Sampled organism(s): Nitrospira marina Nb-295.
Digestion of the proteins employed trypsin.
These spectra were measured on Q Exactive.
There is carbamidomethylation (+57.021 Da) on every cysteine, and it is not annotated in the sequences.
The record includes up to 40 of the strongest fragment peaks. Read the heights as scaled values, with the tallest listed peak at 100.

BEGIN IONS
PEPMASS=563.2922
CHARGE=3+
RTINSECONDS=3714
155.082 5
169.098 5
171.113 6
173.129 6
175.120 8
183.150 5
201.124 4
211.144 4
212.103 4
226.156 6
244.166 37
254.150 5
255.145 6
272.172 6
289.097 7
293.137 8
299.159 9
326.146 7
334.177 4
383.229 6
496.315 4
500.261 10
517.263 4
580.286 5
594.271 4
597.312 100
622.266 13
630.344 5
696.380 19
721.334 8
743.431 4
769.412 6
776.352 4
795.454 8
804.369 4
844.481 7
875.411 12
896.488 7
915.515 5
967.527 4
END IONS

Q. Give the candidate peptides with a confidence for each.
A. VAGCAYVATVVPNNPR
Reliability: 99%

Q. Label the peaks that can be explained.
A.
  171.113 b2
  173.129 internal-TV-CO
  175.120 y1
  201.124 internal-TV
  212.103 internal-PN
  255.145 y2-NH3
  272.172 y2
  289.097 internal-AGC
  299.159 y5^2
  326.146 internal-PNN
  334.177 internal-AYV
  500.261 y4
  580.286 y5-NH3
  594.271 a6
  597.312 y5
  622.266 b6
  696.380 y6
  721.334 b7
  795.454 y7
  875.411 b9-H2O
  896.488 y8
  967.527 y9

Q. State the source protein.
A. 2-oxoacid:ferredoxin oxidoreductase, beta subunit (forB, A0A0K2G8D4, Nitrospira moscoviensis), residues 197 to 212; number of other genes with the same peptide: 2.